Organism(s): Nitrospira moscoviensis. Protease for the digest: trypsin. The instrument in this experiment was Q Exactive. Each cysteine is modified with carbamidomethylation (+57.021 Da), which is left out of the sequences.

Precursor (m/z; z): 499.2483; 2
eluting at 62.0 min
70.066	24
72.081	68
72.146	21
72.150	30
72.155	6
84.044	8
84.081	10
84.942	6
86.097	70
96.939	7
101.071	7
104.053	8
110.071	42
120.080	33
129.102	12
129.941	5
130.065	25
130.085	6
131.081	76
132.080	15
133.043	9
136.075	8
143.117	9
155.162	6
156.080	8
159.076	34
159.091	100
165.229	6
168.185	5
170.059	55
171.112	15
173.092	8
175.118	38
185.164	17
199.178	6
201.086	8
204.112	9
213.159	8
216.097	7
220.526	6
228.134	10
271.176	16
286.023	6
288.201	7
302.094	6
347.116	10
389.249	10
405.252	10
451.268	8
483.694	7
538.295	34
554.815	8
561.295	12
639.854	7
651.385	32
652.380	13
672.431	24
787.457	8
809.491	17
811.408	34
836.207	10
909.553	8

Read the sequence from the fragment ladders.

Precursor (2+) at m/z 499.2483: neutral mass 996.482 Da.

We read the y series from the C-terminus, starting from water plus a proton (19.018):
y1 175.118: +156.100 = R
y2 288.201: +113.083 = L/I
y3 451.268: +163.067 = Y
y4 538.295: +87.027 = S
y5 651.385: +113.090 = L/I
y6 811.408: +160.023 = C(+57.02)
Delta (MH+ - last y): 186.08 = W

The matched peptide reads WCLSYLR and has a calculated mass of 996.485 Da. The masses do not tell L from I, so that choice is not read from the ladders.

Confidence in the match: 0.99
Assigned peaks:
m/z 86.097: Imm-L/I
m/z 133.043: Imm-C(cam)
m/z 136.075: Imm-Y
m/z 159.091: Imm-W
m/z 175.118: y1
m/z 271.176: y2-NH3
m/z 288.201: y2
m/z 347.116: b2
m/z 451.268: y3
m/z 538.295: y4
m/z 651.385: y5
m/z 811.408: y6